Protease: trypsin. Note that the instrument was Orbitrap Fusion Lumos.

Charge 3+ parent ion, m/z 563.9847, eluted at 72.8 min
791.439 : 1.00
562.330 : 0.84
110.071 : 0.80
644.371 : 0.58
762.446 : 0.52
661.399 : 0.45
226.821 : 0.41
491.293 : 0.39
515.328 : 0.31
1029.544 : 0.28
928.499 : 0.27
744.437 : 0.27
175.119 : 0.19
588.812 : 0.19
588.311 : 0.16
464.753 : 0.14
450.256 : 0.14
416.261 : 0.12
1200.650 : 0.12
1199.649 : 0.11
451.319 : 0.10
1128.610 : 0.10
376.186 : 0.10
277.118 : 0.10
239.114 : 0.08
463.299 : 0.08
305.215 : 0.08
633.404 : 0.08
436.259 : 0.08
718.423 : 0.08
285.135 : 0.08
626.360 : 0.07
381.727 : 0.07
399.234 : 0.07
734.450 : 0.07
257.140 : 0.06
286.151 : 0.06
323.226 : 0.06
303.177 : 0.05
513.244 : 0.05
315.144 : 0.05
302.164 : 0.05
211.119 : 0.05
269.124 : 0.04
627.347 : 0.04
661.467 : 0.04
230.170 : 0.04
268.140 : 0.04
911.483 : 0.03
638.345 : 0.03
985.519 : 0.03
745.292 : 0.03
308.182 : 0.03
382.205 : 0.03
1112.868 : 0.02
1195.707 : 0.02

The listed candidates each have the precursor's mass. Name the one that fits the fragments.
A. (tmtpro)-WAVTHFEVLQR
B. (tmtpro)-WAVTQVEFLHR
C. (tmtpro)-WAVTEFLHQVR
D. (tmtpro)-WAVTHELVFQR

A = (tmtpro)-WAVTHFEVLQR.

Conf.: 99%
Assigned peaks: 791.439: y6 | 562.330: b2 | 110.071: imm. H | 644.371: y5 | 762.446: b4 | 661.399: b3 | 491.293: b1 | 515.328: y4 | 1029.544: y8 | 928.499: y7 | 744.437: b4-H2O | 175.119: y1 | 588.812: b7^2+ isotope | 588.311: b7^2+ | 464.753: y7^2+ | 450.256: b5^2+ | 416.261: y3 | 1200.650: y10 isotope | 1199.649: y10 | 1128.610: y9 | 376.186: internal FEV | 277.118: internal FE | 239.114: internal TH | 463.299: a1 | 305.215: intact tag | 633.404: a3 | 285.135: internal HF | 626.360: y5-H2O | 399.234: y3-NH3 | 734.450: a4 | 257.140: internal HF-CO | 286.151: y2-NH3 | 303.177: y2 | 513.244: internal HFEV | 211.119: internal TH-CO | 627.347: y5-NH3